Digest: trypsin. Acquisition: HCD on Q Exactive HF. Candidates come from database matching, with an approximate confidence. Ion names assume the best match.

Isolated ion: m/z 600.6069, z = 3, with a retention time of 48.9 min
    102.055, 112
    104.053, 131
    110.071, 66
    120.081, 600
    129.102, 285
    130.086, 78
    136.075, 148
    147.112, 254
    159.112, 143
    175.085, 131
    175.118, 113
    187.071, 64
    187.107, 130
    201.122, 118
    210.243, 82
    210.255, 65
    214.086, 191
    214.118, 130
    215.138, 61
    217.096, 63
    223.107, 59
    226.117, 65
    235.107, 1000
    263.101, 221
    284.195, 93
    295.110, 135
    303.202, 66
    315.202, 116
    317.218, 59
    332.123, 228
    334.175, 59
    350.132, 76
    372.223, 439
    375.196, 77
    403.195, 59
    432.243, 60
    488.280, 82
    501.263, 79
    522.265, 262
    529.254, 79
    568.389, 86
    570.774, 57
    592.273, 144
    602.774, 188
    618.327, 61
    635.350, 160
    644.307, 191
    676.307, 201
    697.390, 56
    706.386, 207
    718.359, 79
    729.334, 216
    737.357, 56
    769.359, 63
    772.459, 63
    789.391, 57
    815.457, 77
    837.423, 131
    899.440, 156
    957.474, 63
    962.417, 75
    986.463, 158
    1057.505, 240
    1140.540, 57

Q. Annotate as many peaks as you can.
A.
  102.055 immonium E
  104.053 immonium M
  110.071 immonium H
  120.081 immonium F
  129.102 y1-H2O
  130.086 y1-NH3
  147.112 y1
  159.112 int. SV-CO
  187.071 int. EG
  187.107 int. SV
  235.107 a2
  263.101 b2
  295.110 int. FM(ox)
  303.202 y3
  332.123 b3-H2O
  334.175 int. FSV
  350.132 b3
  432.243 y4
  529.254 y10++
  570.774 y11-CH4SO++
  592.273 y5
  602.774 y11++
  644.307 y12-CH4SO++
  676.307 y12++
  729.334 y6
  737.357 y14-CH4SO++
  769.359 y14++
  899.440 y8
  986.463 y9
  1057.505 y10
  1140.540 y11-CH4SO

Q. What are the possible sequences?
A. DFSVFM(ox)ASGIHC(cam)EGVK - secure, 99%

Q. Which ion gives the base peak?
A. The peak at m/z 235.107 belongs to a2, i.e. the first 2 residues (DF), charge 1+, minus CO.

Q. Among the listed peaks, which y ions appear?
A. y1, y3, y4, y5, y6, y8, y9, y10, y11, y12 and y14.